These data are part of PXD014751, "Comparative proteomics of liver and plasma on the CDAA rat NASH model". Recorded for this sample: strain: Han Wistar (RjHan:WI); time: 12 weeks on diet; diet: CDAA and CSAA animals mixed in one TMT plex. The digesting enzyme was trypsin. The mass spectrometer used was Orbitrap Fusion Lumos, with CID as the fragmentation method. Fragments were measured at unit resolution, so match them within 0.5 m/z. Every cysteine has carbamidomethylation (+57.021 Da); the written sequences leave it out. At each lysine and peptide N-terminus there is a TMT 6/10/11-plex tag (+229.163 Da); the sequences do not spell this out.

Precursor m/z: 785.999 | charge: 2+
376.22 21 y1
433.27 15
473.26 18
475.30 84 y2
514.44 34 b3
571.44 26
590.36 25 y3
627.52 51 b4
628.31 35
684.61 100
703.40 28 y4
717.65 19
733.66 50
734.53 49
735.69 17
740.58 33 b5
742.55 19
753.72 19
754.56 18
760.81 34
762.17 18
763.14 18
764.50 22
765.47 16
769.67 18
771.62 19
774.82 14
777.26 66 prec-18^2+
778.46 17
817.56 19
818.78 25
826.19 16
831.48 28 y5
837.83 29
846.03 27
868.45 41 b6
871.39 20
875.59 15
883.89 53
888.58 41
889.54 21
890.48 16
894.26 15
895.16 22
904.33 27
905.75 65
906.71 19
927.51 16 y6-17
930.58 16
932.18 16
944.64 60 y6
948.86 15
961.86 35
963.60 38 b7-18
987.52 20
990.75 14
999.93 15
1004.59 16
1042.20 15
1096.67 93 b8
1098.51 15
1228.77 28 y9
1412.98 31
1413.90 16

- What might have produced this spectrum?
  IGNILQIDVK
Match confidence: very high, 99%

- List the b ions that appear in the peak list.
  b3, b4, b5, b6 and b8.

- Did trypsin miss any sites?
  No, none.